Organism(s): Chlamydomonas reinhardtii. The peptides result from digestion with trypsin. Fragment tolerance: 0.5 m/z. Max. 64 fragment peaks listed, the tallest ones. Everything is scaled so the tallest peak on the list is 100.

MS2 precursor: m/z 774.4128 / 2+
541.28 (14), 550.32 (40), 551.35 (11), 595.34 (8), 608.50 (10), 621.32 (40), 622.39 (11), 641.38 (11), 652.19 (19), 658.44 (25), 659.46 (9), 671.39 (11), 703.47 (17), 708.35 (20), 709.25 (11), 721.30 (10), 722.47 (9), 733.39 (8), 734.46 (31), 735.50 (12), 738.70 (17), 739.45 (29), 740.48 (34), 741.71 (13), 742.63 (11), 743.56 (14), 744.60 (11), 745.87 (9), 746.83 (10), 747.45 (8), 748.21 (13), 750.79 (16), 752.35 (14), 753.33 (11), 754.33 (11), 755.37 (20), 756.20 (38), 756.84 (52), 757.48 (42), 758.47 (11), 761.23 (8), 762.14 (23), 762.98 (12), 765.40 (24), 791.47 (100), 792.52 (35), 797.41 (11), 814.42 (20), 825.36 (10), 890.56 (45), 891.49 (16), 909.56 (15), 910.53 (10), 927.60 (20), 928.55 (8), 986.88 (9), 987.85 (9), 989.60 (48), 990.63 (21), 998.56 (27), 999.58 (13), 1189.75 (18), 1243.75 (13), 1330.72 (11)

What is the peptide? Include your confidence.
{"NLMSIVVGLANMSAK": "99%"}

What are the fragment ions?
550.32,y5
621.32,y6
734.46,y7
791.47,y8
890.56,y9
989.60,y10
1189.75,y12
658.44,b6
757.48,b7
814.42,b8
927.60,b9
998.56,b10
1243.75,b12
1330.72,b13
541.28,b5-H2O
641.38,b6-NH3
739.45,b7-H2O
740.48,b7-NH3
909.56,b9-H2O
765.40,parent-H2O++
551.35,y5 iso1
622.39,y6 iso1
659.46,b6 iso1
735.50,y7 iso1
758.47,b7 iso1
792.52,y8 iso1
891.49,y9 iso1
928.55,b9 iso1
990.63,y10 iso1
999.58,b10 iso1

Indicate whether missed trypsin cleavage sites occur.
The peptide contains none.

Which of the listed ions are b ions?
b6, b7, b8, b9, b10, b12 and b13.